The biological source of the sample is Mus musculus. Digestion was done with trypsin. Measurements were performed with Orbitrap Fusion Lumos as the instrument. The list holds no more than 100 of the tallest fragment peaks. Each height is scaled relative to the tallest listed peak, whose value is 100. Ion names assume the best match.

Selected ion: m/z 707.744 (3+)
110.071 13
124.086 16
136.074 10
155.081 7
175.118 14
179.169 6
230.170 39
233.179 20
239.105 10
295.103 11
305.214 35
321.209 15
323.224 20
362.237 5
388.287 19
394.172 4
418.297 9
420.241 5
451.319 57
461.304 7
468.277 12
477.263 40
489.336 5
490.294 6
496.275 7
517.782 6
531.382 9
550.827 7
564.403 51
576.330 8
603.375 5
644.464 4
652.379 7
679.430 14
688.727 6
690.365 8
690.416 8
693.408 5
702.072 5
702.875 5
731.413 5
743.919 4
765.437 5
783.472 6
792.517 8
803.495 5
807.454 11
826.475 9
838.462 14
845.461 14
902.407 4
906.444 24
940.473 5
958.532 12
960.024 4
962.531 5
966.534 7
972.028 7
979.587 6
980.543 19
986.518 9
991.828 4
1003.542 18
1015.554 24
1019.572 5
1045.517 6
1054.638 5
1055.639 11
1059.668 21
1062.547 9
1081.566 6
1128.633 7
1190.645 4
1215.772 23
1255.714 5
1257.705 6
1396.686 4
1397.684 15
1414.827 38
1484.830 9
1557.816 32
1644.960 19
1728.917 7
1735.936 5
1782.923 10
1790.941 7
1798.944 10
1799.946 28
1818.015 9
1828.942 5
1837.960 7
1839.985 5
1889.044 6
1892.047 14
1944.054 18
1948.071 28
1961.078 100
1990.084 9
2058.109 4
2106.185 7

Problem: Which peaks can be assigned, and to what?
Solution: 451.319 = y(1), 564.403 = y(2), 679.430 = y(3), 792.517 = y(4), 1059.668 = y(7), 1215.772 = y(8), 1644.960 = y(12), 362.237 = b(1), 477.263 = b(2), 576.330 = b(3), 906.444 = b(6), 1062.547 = b(7), 1557.816 = b(12), 1414.827 = y(10)-NH3, 1045.517 = b(7)-NH3, 702.072 = precursor-NH3^3+, 496.275 = int(PGLLD), 305.214 = tag ion

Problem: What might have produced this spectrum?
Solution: [+304.2071]-GDVNTDRPGLLDLK[+304.2071] (very high, 99%)

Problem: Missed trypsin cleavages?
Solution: The peptide contains none.

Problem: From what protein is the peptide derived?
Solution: Acyl-CoA-binding protein (Dbi, P31786), residues 38 to 51.

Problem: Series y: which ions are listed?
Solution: y1, y2, y3, y4, y7, y8 and y12.